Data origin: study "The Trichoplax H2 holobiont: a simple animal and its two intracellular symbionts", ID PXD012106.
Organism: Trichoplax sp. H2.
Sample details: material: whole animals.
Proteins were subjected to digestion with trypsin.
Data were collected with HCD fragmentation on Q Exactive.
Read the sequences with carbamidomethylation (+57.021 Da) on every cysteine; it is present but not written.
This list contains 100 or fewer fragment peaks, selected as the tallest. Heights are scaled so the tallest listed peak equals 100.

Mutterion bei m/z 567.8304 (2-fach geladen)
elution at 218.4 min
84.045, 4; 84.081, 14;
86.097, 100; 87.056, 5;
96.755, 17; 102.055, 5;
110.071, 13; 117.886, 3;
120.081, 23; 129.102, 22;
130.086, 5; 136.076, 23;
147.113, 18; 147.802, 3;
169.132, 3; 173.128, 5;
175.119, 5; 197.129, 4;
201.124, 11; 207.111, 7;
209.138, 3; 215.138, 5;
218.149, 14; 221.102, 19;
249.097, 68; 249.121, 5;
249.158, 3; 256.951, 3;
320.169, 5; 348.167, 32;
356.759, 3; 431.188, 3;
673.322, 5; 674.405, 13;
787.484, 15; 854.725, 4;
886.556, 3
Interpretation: (-17.03)-QHVIETLLAK, 99%
Chemical formula: C52H87N13O15
Calculated mass: 1133.6445 Da
Error: +1.6 ppm
Intensity explained: 76%
Backbone bonds with an ion: 5 of 9
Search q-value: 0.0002
Protein: T-complex protein 1 subunit epsilon (TRIADDRAFT_37252, B3RQ14)
Residues: 505-514
Observed mass: 1133.646 Da
Order not shown by the fragments: Q1-H2, E5-L8
Assignments:
147.11 → y1
218.15 → y2
674.41 → y6
787.48 → y7
886.56 → y8
249.10 → b2
348.17 → b3
129.10 → y1-H2O
130.09 → y1-NH3
201.12 → y2-NH3
673.32 → b6-H2O
84.05 → a1
221.10 → a2
320.17 → a3
197.13 → int TL-H2O
215.14 → int TL
84.08 → imm(K-NH3)
86.10 → imm(L/I)
102.06 → imm(E)
110.07 → imm(H)